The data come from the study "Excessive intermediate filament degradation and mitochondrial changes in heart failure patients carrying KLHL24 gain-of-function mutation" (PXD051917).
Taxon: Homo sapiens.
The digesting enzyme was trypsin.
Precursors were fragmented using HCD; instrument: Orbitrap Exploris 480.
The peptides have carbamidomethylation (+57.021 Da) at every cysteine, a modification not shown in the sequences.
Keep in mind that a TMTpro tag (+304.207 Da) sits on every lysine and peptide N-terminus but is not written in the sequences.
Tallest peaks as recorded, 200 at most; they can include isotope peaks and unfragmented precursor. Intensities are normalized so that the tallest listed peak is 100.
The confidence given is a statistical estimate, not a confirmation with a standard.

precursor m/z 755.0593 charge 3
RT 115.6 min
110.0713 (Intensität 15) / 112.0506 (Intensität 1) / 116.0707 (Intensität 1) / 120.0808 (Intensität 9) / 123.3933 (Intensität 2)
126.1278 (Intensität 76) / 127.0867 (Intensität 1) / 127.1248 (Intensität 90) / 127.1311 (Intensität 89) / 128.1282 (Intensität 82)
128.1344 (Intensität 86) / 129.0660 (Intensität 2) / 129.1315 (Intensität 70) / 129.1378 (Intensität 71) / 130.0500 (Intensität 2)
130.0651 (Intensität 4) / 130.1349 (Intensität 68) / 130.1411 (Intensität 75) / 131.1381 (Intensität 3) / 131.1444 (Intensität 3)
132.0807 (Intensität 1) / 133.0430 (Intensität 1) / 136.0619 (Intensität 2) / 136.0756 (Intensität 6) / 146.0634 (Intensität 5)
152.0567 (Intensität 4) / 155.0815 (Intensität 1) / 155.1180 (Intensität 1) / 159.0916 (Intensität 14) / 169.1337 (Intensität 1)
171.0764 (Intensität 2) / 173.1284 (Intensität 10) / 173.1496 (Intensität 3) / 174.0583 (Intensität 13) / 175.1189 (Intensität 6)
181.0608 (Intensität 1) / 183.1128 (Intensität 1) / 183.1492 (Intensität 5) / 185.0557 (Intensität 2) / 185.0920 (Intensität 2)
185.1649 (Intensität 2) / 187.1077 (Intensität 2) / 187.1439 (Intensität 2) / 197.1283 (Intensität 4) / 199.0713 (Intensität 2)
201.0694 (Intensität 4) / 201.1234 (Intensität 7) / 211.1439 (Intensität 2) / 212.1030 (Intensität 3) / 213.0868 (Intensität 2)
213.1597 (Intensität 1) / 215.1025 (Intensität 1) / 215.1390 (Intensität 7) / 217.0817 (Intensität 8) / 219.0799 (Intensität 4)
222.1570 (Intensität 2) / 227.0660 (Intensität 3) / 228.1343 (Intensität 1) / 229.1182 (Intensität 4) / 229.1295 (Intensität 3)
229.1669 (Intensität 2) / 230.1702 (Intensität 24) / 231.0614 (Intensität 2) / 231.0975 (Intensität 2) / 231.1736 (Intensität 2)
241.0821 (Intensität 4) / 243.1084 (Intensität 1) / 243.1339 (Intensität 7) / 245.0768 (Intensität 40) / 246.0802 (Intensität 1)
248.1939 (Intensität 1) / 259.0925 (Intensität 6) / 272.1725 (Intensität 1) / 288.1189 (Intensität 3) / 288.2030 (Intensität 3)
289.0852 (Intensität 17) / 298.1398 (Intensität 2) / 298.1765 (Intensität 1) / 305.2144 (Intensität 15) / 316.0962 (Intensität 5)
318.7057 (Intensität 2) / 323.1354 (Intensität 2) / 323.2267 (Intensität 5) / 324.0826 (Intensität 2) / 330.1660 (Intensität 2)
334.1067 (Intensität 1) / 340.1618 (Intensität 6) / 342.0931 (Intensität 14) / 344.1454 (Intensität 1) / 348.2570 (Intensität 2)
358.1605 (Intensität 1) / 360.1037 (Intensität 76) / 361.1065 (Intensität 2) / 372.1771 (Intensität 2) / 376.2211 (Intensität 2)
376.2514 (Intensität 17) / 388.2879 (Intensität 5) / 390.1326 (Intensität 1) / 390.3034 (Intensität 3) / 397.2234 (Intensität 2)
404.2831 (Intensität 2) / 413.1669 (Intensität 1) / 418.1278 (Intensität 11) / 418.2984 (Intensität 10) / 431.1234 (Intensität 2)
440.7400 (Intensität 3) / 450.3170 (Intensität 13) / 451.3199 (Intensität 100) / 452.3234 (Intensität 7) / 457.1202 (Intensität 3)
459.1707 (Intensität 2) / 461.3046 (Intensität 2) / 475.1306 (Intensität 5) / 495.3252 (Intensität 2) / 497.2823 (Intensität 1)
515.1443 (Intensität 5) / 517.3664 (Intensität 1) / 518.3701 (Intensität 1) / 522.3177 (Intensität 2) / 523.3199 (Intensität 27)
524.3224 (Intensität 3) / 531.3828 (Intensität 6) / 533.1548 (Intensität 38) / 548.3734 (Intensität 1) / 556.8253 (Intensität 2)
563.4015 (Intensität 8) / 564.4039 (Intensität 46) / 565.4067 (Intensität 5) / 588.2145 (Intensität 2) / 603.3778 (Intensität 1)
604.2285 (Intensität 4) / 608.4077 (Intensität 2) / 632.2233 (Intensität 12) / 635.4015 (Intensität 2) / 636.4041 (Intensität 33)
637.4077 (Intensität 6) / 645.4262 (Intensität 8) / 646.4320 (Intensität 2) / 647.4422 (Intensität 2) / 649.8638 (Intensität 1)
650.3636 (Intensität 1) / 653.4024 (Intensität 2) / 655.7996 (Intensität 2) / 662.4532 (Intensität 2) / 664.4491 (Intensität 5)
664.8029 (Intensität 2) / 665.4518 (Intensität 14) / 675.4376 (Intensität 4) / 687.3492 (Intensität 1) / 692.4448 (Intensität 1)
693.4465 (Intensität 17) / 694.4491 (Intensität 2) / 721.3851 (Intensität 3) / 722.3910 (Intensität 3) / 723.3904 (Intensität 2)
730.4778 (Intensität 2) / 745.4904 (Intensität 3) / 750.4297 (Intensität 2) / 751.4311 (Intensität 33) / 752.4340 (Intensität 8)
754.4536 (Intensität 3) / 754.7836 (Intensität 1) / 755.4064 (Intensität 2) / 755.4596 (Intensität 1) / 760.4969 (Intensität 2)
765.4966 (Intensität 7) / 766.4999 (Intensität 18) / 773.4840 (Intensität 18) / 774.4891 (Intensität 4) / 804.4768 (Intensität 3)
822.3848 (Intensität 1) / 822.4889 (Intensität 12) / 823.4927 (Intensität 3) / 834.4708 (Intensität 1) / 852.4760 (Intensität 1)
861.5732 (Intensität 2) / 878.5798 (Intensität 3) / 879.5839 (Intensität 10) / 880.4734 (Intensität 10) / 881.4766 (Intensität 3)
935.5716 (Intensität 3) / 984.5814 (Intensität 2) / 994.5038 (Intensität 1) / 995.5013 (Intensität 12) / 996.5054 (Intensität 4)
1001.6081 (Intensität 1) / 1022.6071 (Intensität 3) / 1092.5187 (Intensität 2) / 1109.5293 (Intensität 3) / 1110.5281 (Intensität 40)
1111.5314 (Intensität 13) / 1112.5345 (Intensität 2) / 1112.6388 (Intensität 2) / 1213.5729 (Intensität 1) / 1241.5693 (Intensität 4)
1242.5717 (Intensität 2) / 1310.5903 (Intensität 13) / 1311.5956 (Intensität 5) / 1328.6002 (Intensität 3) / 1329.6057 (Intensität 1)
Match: AFLDEDDMSLEEIK (confident)
Modifications: only the fixed ones; Chemical formula: C87[13C]14H161N17[15N]4O34S; Mass error: -1.1 ppm; Explained intensity: 68%; Bonds covered: 13 of 13; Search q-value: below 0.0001; Measured neutral mass: 2262.156 Da; Order taken from the database: none
Fragment assignments: 451.32: y_1; 564.40: y_2; 693.45: y_3; 822.49: y_4; 935.57: y_5; 1022.61: y_6; 376.25: b_1; 523.32: b_2; 636.40: b_3; 751.43: b_4; 880.47: b_5; 995.50: b_6; 1110.53: b_7; 1241.57: b_8; 1328.60: b_9; 675.44: y_3-H2O; 804.48: y_4-H2O; 1092.52: b_7-H2O; 1310.59: b_9-H2O; 348.26: a_1; 495.33: a_2; 608.41: a_3; 852.48: a_5; 1213.57: a_8; 316.10: internal-DMS-H2O; 330.17: internal-SLE; 334.11: internal-DMS; 342.09: internal-DED-H2O; 358.16: internal-LDE; 360.10: internal-DED; 372.18: internal-LEE; 475.13: internal-DEDD; 120.08: immonium F; 305.21: intact tag; 126.13: tag reporter; 127.12: tag reporter; 127.13: tag reporter; 128.13: tag reporter; 128.13: tag reporter; 129.13: tag reporter; 129.14: tag reporter; 130.13: tag reporter; 130.14: tag reporter; 131.14: tag reporter; 131.14: tag reporter; 361.11: internal-DED M+1; 452.32: y_1 M+1; 524.32: b_2 M+1; 565.41: y_2 M+1; 637.41: b_3 M+1; 694.45: y_3 M+1; 752.43: b_4 M+1; 823.49: y_4 M+1; 881.48: b_5 M+1; 996.51: b_6 M+1; 1111.53: b_7 M+1; 1112.53: b_7 M+2; 1242.57: b_8 M+1; 1311.60: b_9-H2O M+1; 1329.61: b_9 M+1